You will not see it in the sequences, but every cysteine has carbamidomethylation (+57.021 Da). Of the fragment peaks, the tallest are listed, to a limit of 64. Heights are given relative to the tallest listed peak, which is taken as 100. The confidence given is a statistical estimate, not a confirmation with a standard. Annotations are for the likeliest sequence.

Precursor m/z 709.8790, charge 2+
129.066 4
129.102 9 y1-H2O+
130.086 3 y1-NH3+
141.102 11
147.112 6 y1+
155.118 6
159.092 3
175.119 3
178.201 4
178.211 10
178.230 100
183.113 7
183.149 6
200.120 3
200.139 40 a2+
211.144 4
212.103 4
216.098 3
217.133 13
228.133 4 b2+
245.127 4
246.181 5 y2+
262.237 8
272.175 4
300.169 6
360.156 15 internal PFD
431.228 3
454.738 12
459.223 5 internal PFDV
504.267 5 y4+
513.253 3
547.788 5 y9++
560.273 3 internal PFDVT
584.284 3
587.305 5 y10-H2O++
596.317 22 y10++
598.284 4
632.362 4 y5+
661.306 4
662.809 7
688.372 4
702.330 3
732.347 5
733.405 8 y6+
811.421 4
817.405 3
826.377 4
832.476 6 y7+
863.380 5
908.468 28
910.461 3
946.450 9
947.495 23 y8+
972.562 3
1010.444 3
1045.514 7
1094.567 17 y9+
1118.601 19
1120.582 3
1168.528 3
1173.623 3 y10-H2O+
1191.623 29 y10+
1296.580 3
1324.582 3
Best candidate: NLPFDVTKEEVK
Confidence: near certain
Mods: none
Calculated mass: 1417.7453 Da
Precursor error: -1.3 ppm
Intensity explained: 38%
Cleavages seen: 9 of 11
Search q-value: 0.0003
Neutral mass: 1417.743 Da
Probably mixed in: ECPNATCGAGTFMASHFDR, charge 3, m/z 710.29; its peaks: y1+ 175.119, y5+ 661.306, y7+ 863.380, y8+ 1010.444, y12+ 1296.580

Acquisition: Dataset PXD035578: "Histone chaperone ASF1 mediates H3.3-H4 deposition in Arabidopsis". Biological source: Arabidopsis thaliana. The study asks whether the Arabidopsis histone chaperone ASF1 works with the HIRA (H3.3) or CAF-1 (H3.1) deposition pathway. Immunoprecipitation-mass spectrometry of tagged ASF1A and ASF1B from inflorescences identified interacting proteins, alongside genetic, chromatin and transcriptomic analyses of asf1 mutants. Sample details: strain: Col-0; method: IP-MS, 140 min gradient, Orbitrap. The sample was digested using trypsin. Spectra were acquired by HCD fragmentation.